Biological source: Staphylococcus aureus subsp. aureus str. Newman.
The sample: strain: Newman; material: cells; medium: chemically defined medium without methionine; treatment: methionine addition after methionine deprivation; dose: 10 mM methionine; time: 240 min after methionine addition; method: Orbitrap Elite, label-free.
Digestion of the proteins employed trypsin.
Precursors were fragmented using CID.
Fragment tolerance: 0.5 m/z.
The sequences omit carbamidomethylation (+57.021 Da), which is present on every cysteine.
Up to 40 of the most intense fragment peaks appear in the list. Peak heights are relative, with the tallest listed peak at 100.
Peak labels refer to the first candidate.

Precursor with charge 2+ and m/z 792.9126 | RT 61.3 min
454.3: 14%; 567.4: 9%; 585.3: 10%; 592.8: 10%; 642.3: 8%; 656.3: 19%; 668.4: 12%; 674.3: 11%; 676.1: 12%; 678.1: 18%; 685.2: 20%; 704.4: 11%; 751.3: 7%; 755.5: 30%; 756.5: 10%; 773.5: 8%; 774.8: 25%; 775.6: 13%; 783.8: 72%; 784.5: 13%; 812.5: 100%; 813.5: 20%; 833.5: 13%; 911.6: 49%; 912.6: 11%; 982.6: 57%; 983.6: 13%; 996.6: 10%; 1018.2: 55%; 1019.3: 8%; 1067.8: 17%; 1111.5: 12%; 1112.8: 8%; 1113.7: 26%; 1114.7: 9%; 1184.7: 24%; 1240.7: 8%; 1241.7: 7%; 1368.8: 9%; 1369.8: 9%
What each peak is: {"y5": 567.4, "y6": 668.4, "y7": 755.5, "y8": 812.5, "y9": 911.6, "y10": 982.6, "y11": 1113.7, "y12": 1184.7, "y14 2+": 678.1, "b7": 674.3, "b8": 773.5, "b5-H2O": 454.3, "b6-H2O": 585.3, "b7-H2O": 656.3, "parent-H2O 2+": 783.8, "y7 isotope": 756.5, "y8 isotope": 813.5, "y9 isotope": 912.6, "y10 isotope": 983.6, "y11 isotope": 1114.7}
Best hit: ETGLAMAVGSTHAALR
Confidence in the match: 0.99
Mods: none
Formula: C66H113N21O22S
Calculated monoisotopic mass: 1583.8090 Da
Mass error: +1.1 ppm
Share of listed intensity explained: 66%
Backbone bonds with an ion: 9 of 15
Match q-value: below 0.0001